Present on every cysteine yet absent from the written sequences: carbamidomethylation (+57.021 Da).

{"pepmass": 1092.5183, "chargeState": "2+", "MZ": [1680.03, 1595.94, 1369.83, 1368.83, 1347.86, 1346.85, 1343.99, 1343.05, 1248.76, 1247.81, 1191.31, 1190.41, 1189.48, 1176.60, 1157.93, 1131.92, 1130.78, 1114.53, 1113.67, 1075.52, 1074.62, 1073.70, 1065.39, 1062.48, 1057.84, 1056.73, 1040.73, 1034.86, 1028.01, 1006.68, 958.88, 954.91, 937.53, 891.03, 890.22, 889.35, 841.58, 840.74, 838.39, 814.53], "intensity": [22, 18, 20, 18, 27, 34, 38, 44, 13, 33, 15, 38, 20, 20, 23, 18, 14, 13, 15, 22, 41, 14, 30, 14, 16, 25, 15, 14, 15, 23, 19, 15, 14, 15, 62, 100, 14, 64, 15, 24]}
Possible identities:
1. CDNDPHVVAAVAQLFWADR (confidence 90%)
Molecular formula: C96H142N28O29S | Calculated mass: 2183.0218 Da | Share of listed intensity explained: 27% | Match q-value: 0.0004 | From protein: PRP1 splicing factor N-terminal domain-containing protein (CHLRE_14g633650v5, A0A2K3CYX5) | Order not fixed by the main ion series: C1-D4, P5-V7, A10-V11, A12-R19
Fragment ions:
838.39  b_7
840.74  y_15²⁺
937.53  b_8
1006.68  y_8
1062.48  b_10-NH3
1176.60  y_10
1247.81  y_11
1248.76  y_11 13C
1346.85  y_12
1347.86  y_12 13C
1680.03  y_15

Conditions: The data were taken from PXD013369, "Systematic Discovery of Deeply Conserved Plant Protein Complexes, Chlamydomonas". Taxonomy: Chlamydomonas reinhardtii. Experimental condition: run type: fraction series; strain: UTEX 2337 (cell wall-less); material: whole cells; extract: nuclear extract (CelLytic PN kit); method: size exclusion fractionation (BioSep-SEC-s4000), Orbitrap Fusion; fraction: 27. Proteolytic enzyme: trypsin. Fragments were measured at unit resolution, so match them within 0.5 m/z.